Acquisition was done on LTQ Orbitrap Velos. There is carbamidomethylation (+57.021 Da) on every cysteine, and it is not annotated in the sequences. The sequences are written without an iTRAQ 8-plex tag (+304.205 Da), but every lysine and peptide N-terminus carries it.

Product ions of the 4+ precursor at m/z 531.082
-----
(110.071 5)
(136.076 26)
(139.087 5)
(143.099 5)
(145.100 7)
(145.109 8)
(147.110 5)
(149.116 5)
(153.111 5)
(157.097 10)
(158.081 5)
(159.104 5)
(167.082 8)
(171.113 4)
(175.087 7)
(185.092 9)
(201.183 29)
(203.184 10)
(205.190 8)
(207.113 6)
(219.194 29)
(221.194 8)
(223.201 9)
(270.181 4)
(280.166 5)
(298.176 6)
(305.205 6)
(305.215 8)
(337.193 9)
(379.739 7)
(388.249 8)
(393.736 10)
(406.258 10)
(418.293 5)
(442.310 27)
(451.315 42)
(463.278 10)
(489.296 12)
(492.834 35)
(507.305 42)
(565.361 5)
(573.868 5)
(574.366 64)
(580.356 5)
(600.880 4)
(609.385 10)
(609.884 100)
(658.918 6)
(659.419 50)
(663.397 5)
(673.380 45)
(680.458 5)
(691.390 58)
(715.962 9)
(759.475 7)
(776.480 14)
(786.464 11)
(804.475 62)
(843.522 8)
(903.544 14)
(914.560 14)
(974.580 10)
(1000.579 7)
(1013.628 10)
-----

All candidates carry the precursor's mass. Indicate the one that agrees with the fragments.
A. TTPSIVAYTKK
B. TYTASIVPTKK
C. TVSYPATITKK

Answer: A

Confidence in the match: firm
Peaks accounted for: 136.076 imm(Y), 157.097 internal PS-CO, 167.082 internal PS-H2O, 171.113 internal VA, 185.092 internal PS, 280.166 internal PSI-H2O, 298.176 internal PSI, 305.215 tag ion, 406.258 b1+, 442.310 y2++, 451.315 y1+, 489.296 b2-H2O+, 492.834 y3++, 507.305 b2+, 565.361 y4-H2O++, 574.366 y4++, 600.880 y5-H2O++, 609.884 y5++, 659.419 y6++, 663.397 a4+, 673.380 b4-H2O+, 691.390 b4+, 715.962 y7++, 759.475 y8++, 776.480 a5+, 786.464 b5-H2O+, 804.475 b5+, 903.544 b6+, 974.580 b7+